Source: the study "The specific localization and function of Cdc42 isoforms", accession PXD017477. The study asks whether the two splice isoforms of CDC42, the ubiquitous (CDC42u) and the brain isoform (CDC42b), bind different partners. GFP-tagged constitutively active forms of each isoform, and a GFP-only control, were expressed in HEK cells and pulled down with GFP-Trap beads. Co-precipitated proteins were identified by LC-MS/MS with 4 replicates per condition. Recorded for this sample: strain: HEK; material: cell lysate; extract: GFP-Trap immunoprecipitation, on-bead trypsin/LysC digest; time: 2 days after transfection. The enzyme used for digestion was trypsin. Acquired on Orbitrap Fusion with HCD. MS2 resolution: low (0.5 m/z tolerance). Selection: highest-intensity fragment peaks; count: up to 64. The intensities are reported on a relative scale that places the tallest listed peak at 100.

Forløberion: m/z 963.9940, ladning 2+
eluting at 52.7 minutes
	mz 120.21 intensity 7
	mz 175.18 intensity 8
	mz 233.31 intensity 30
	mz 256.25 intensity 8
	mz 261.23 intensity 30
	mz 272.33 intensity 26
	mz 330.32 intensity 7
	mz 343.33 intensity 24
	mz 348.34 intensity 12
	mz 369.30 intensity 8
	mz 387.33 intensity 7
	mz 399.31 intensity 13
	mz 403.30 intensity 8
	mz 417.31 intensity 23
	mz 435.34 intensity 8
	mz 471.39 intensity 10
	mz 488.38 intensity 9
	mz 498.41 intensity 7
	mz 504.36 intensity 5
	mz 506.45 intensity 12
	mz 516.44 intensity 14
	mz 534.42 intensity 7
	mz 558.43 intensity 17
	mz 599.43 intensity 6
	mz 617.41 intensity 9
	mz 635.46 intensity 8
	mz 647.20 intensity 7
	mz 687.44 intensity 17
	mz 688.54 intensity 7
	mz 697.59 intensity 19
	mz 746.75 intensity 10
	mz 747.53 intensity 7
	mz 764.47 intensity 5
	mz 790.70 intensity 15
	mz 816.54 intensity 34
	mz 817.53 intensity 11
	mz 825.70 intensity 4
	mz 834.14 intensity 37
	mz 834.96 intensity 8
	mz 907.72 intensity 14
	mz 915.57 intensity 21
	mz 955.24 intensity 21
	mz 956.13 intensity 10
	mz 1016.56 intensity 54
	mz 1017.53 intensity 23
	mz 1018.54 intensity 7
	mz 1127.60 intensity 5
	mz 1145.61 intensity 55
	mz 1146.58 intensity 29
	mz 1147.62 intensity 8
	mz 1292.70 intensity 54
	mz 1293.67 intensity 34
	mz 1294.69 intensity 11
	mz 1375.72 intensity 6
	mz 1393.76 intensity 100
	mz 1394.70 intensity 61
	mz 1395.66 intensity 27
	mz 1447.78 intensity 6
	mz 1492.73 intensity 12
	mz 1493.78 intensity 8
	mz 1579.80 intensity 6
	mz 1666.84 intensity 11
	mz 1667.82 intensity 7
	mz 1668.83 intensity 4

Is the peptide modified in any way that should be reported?
No.

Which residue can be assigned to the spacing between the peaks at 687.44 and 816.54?
A gap of 129.10 fits glutamate (E), residue mass 129.04.

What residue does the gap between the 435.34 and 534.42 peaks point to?
For a gap of 99.08, the match is valine (V), with residue mass 99.07.

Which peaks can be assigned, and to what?
175.18 (y1 +R), 272.33 (y2 +P), 343.33 (y3 +A), 471.39 (y4 +K), 558.43 (y5 +S), 687.44 (y6 +E), 816.54 (y7 +E), 915.57 (y8 +V), 1016.56 (y9 +T), 1145.61 (y10 +E), 1292.70 (y11 +F), 1393.76 (y12 +T), 697.59 (y12(2+)), 1492.73 (y13 +V), 1579.80 (y14 +S), 790.70 (y14(2+)), 1666.84 (y15 +S), 834.14 (y15(2+)), 907.72 (y16(2+) +F), 261.23 (b2 +LF), 348.34 (b3 +S), 435.34 (b4 +S), 534.42 (b5 +V), 635.46 (b6 +T), 1127.60 (y10-H2O), 1375.72 (y12-H2O), 330.32 (b3-H2O), 417.31 (b4-H2O), 516.44 (b5-H2O), 617.41 (b6-H2O), 764.47 (b7-H2O), 233.31 (a2), 506.45 (a5), 955.24 (parent-H2O(2+)), 120.21 (F immonium), 688.54 (y6+i), 817.53 (y7+i), 1017.53 (y9+i), 1146.58 (y10+i), 1293.67 (y11+i), 1394.70 (y12+i), 1493.78 (y13+i), 1667.82 (y15+i)

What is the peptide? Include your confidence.
LFSSVTFETVEESKAPR (confidence 99%)